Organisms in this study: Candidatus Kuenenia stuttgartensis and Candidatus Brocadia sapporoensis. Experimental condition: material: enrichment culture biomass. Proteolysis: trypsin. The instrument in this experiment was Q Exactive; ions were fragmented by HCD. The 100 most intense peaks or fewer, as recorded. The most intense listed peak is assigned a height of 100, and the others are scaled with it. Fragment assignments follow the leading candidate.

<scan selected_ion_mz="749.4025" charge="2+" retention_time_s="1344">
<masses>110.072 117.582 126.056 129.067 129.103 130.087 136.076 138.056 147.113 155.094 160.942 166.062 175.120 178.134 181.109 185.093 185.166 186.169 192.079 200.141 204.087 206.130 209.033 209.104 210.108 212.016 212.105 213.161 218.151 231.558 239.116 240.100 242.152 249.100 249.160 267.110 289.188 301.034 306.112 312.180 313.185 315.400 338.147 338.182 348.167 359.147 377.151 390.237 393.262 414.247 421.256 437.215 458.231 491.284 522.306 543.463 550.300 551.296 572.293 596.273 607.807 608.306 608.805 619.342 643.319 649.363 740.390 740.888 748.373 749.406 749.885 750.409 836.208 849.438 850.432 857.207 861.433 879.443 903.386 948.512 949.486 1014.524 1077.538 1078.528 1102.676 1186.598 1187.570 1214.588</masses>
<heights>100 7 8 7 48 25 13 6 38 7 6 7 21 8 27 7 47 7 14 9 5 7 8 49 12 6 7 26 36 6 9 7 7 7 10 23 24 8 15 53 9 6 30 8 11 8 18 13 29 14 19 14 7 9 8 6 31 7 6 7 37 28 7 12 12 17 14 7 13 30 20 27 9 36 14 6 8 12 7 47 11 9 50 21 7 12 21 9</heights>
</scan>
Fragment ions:
147.11,y1 +K
218.15,y2 +A
289.19,y3 +A
390.24,y4 +T
491.28,y5 +T
619.34,y6 +Q
849.44,y8 +TE
948.51,y9 +V
1077.54,y10 +E
1214.59,y11 +H
607.81,y11(2+)
643.32,y12(2+) +A
213.16,b2 +LV
421.26,b4 +AH
550.30,b5 +E
649.36,b6 +V
129.10,y1-18
130.09,y1-17
200.14,y2-18
185.17,a2
393.26,a4
522.31,a5
740.39,precursor-18(2+)
749.41,precursor(2+)
181.11,int. AH-28
209.10,int. AH
239.12,int. HE-28
249.10,int. HE-18
267.11,int. HE
338.15,int. AHE
437.22,int. VAHE
110.07,Imm-H
186.17,a2 isotope
210.11,int. AH isotope
608.31,y11(2+) isotope
608.81,y11(2+) 2nd isotope
740.89,precursor-18(2+) isotope
What it could be:
1. LVAHEVTEQTTAAK (confidence 99%)
Modified residues: none
Chemical formula: C64H108N18O23
Calculated monoisotopic mass: 1496.7835 Da
Precursor mass error: +4.7 ppm
Intensity explained: 63%
Cleavages seen: 11 of 13
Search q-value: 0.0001
Neutral mass: 1496.790 Da